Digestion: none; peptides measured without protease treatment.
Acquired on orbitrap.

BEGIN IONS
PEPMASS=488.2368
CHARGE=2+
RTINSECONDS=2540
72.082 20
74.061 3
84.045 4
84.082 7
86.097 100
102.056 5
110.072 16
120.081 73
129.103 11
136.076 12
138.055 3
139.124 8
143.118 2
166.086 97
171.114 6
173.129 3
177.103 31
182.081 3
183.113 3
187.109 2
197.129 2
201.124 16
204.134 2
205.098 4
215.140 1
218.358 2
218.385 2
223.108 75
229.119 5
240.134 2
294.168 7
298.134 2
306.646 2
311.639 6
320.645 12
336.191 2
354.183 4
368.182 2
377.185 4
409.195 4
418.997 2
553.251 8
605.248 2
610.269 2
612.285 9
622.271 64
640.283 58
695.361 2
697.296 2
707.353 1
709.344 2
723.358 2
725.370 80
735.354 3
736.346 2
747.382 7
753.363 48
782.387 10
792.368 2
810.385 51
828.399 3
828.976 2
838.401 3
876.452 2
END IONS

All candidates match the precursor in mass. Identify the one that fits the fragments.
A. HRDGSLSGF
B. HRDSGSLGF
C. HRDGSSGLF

Answer: B

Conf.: very strong, 99%
Annotated peaks:
166.086 → y1 +F
223.108 → y2 +G
336.191 → y3 +L
838.401 → y8
294.168 → b2 +HR
409.195 → b3 +D
553.251 → b5 +SG
640.283 → b6 +S
320.645 → b6^2+
753.363 → b7 +L
377.185 → b7^2+
810.385 → b8 +G
205.098 → y2-H2O
622.271 → b6-H2O
311.639 → b6-H2O^2+
735.354 → b7-H2O
736.346 → b7-NH3
368.182 → b7-H2O^2+
792.368 → b8-H2O
612.285 → a6
725.370 → a7
782.387 → a8
143.118 → internal LG-CO
171.114 → internal LG
173.129 → internal SL-CO
183.113 → internal SL-H2O
201.124 → internal SL
86.097 → immonium L/I
110.072 → immonium H
120.081 → immonium F